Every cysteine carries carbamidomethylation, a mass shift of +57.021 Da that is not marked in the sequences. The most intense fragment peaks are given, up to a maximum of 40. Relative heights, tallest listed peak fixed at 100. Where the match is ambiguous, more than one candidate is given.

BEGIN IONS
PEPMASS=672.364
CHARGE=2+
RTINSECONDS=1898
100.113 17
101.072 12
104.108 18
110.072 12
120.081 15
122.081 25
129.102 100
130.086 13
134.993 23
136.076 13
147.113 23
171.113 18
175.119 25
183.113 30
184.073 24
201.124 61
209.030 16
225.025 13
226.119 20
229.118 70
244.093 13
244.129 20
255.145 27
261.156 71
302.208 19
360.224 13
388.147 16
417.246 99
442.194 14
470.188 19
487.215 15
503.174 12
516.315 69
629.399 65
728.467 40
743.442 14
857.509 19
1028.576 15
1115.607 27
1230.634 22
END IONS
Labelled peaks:
* 129.102 = y1-H2O
* 130.086 = y1-NH3
* 147.113 = y1
* 201.124 = a2
* 229.118 = b2
* 244.093 = int(NE)
* 244.129 = y2-NH3
* 261.156 = y2
* 360.224 = y3
* 388.147 = int(SGNE)
* 417.246 = y4
* 470.188 = b5-NH3
* 487.215 = b5
* 516.315 = y5
* 629.399 = y6
* 728.467 = y7
* 857.509 = y8
* 1028.576 = y10
* 1115.607 = y11
* 1230.634 = y12
Match: IDSGNEVIVGVNK
Certainty: 99%
Competing matches: none in contention
Backbone bonds with an ion: 11 of 12
Measured neutral mass: 1342.713 Da

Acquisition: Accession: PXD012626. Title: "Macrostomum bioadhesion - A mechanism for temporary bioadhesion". Material from Macrostomum lignano was analysed. Sample details: strain: DV1. Digestion was done with trypsin. The spectra come from Q Exactive, and fragmentation was by HCD.